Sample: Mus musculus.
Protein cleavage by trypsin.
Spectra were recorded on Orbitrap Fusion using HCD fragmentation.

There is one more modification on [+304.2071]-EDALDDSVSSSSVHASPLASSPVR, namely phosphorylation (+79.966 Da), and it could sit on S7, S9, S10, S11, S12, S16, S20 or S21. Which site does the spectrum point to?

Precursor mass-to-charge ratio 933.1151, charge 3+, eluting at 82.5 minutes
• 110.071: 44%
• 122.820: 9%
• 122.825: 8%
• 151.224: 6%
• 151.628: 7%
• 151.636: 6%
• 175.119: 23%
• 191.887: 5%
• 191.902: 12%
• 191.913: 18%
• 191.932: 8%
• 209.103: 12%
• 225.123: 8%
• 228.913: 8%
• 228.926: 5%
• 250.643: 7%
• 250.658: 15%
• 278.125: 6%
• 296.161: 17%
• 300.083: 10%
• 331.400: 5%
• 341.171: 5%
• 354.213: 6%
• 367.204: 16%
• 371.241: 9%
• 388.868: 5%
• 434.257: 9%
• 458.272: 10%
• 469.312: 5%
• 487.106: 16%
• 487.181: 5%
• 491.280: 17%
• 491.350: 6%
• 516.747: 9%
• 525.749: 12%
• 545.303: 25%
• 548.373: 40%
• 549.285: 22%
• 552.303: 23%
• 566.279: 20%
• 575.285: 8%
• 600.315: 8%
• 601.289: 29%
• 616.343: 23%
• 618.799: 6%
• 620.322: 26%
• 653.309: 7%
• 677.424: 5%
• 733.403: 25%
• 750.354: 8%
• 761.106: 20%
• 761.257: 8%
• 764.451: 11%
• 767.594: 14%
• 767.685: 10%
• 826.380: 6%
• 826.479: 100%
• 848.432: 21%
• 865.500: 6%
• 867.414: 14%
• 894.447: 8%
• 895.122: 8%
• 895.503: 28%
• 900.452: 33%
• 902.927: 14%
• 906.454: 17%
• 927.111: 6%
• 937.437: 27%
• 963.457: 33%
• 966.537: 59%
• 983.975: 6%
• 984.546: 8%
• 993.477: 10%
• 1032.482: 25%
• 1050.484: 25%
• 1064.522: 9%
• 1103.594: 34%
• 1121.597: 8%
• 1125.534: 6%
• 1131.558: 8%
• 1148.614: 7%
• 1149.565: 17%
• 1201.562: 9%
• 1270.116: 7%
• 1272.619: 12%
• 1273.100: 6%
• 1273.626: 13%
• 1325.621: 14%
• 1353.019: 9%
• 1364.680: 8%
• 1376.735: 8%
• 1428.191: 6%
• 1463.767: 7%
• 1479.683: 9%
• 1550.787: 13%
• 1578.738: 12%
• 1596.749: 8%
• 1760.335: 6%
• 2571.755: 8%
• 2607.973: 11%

Looking at y11 2+ at 601.289, b14 2+ at 867.414 and b15 2+ at 902.927, the match is with S16, not with S12. Ion(s) y5 at 545.303, y6 at 616.343 and y8 at 826.479: match for S16, no match for S20. The observation of y11 2+ at 601.289, b14 2+ at 867.414 and b15 2+ at 902.927 is consistent with S16 and inconsistent with S11. It sits on S16: [+304.2071]-EDALDDSVSSSSVHAS[+79.9663]PLASSPVR.

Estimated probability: 99%
Annotation:
ion	m/z
Imm-H	110.071
y1	175.119
internal-HA	209.103
y3-NH3	354.213
y3	371.241
b1	434.257
y4	458.272
y5	545.303
b2	549.285
y11-H3PO4 2+	552.303
y11 2+	601.289
y6	616.343
b3	620.322
b4	733.403
y22 3+	750.354
y8	826.479
b5	848.432
b14 2+	867.414
y9-H3PO4	895.503
precursor-H3PO4 3+	900.452
b15 2+	902.927
precursor-H2O 3+	927.111
b16-H3PO4 2+	937.437
b6	963.457
y10-H3PO4	966.537
y20-H3PO4 2+	983.975
y9	993.477
b7-H2O	1032.482
b7	1050.484
y10	1064.522
y11-H3PO4	1103.594
b8-H2O	1131.558
b8	1149.565
y11	1201.562
y14-H3PO4	1376.735
y15-H3PO4	1463.767
b12-H2O	1479.683
y16-H3PO4	1550.787
b13-H2O	1578.738
b13	1596.749